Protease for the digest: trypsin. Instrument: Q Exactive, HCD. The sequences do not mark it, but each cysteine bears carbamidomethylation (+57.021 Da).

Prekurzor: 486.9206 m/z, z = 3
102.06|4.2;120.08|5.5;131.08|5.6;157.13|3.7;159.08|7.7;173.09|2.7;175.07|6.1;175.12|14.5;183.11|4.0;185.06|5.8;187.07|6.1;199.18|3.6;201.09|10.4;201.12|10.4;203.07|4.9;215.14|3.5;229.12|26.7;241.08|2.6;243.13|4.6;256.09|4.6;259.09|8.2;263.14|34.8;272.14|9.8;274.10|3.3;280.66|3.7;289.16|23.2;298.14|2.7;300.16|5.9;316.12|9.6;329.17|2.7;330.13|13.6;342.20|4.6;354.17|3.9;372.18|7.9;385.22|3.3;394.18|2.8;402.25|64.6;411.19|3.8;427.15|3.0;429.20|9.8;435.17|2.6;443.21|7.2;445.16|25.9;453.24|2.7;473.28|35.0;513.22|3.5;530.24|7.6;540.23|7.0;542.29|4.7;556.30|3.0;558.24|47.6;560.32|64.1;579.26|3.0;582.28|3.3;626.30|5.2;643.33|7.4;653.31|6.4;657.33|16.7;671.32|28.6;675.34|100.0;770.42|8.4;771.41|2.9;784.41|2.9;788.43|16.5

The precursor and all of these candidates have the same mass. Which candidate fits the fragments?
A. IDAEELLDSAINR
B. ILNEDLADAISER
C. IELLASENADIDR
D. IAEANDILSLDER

A, namely IDAEELLDSAINR. Matched fragment ions of the b and y series: 14 for A, 1 for B, 2 for C and 1 for D.

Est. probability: 0.99
Fragment ions:
m/z 102.06: immonium E
m/z 131.08: int(SA-CO)
m/z 159.08: int(SA)
m/z 173.09: int(AE-CO)
m/z 175.07: int(DS-CO)
m/z 175.12: y1
m/z 185.06: int(DS-H2O)
m/z 187.07: int(DA)
m/z 201.09: int(AE)
m/z 201.12: a2
m/z 203.07: int(DS)
m/z 215.14: int(EL-CO)
m/z 229.12: b2
m/z 241.08: int(EE-H2O)
m/z 243.13: int(EL)
m/z 256.09: int(DSA-H2O)
m/z 259.09: int(EE)
m/z 272.14: y2-NH3
m/z 274.10: int(DSA)
m/z 280.66: y5++
m/z 289.16: y2
m/z 300.16: b3
m/z 316.12: int(DAE)
m/z 329.17: y6-H2O++
m/z 330.13: int(AEE)
m/z 342.20: int(LLD)
m/z 354.17: int(EEL-H2O)
m/z 372.18: int(EEL)
m/z 385.22: y3-NH3
m/z 402.25: y3
m/z 411.19: b4-H2O
m/z 429.20: b4
m/z 443.21: int(AEEL)
m/z 445.16: int(DAEE)
m/z 473.28: y4
m/z 530.24: a5
m/z 540.23: b5-H2O
m/z 558.24: b5
m/z 560.32: y5
m/z 643.33: a6
m/z 653.31: b6-H2O
m/z 657.33: y6-H2O
m/z 671.32: b6
m/z 675.34: y6
m/z 770.42: y7-H2O
m/z 784.41: b7
m/z 788.43: y7